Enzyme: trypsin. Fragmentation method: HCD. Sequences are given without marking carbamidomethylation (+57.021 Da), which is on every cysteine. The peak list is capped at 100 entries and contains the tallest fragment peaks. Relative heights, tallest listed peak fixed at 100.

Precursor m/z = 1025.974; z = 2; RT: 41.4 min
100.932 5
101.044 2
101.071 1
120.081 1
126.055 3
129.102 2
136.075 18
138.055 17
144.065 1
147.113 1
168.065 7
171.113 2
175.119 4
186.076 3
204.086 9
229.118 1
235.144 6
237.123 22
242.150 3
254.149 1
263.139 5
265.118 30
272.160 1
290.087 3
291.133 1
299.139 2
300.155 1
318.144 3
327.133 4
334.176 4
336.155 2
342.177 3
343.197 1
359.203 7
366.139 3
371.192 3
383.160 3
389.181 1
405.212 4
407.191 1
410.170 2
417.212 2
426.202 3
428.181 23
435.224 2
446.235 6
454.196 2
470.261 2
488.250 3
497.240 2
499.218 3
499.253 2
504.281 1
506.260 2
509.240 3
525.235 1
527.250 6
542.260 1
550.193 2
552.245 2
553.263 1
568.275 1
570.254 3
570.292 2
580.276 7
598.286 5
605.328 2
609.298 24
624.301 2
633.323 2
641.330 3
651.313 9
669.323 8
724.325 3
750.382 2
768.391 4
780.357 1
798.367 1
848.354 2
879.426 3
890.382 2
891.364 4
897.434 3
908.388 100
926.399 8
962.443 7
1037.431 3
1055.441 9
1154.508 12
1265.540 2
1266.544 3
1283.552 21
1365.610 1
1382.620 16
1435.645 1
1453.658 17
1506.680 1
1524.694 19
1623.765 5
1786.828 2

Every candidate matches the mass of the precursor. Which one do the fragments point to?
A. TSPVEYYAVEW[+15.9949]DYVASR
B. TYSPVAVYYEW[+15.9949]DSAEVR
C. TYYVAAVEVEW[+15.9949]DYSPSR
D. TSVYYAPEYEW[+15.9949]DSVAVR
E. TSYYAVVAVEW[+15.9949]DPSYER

Answer: C

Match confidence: high, 90%
Fragment assignments:
175.119	y(1)
359.203	y(3)
446.235	y(4)
609.298	y(5)
724.325	y(6)
926.399	y(7)
1055.441	y(8)
1154.508	y(9)
1283.552	y(10)
1382.620	y(11)
1453.658	y(12)
1524.694	y(13)
1623.765	y(14)
1786.828	y(15)
265.118	b(2)
428.181	b(3)
527.250	b(4)
598.286	b(5)
669.323	b(6)
768.391	b(7)
897.434	b(8)
342.177	y(3)-NH3
908.388	y(7)-H2O
1037.431	y(8)-H2O
1265.540	y(10)-H2O
1435.645	y(12)-H2O
1506.680	y(13)-H2O
410.170	b(3)-H2O
509.240	b(4)-H2O
580.276	b(5)-H2O
651.313	b(6)-H2O
750.382	b(7)-H2O
879.426	b(8)-H2O
237.123	a(2)
499.253	a(4)
570.292	a(5)
641.330	a(6)
171.113	int. VA
229.118	int. VE
235.144	int. YV-CO
242.150	int. VAA
263.139	int. YV
299.139	int. YY-CO
300.155	int. AVE
327.133	int. YY
334.176	int. YVA
371.192	int. AAVE
405.212	int. YVAA
426.202	int. YYV
497.240	int. YYVA
136.075	immonium Y
1266.544	y(10)-H2O isotope